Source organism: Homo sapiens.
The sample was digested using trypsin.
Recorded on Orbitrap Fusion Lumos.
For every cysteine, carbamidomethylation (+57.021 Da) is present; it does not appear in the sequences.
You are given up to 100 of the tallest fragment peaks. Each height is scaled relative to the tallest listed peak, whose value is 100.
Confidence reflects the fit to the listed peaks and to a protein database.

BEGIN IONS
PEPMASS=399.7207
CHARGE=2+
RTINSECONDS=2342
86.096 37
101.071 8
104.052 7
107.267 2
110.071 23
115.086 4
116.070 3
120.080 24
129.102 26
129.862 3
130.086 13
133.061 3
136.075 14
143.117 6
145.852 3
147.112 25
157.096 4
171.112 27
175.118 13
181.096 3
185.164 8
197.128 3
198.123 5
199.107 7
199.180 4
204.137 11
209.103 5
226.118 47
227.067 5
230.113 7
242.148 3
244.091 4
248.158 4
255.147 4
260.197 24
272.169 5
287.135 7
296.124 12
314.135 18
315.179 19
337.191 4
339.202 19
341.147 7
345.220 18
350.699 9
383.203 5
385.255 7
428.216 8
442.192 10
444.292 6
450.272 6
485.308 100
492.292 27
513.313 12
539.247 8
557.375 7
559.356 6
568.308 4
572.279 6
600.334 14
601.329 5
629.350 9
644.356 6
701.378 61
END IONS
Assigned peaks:
mz,ion
147.112,y1
260.197,y2
485.308,y4
600.334,y5
701.378,y6
199.107,b2
314.135,b3
539.247,b5
129.102,y1-H2O
130.086,y1-NH3
181.096,b2-H2O
296.124,b3-H2O
171.112,a2
198.123,int(PQ-CO)
226.118,int(PQ)
242.148,int(QL)
339.202,int(PQL)
341.147,int(DPQ)
442.192,int(TDPQ)
86.096,imm(L/I)
101.071,imm(Q)
Possible peptides:
1. PTDPQLK (prob. 95%)
Calculated mass: 797.4283 Da | Precursor mass error: -1.8 ppm | Intensity explained: 58% | Cleavages seen: 5 of 6 | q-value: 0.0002 | Specificity: one end was not made by the enzyme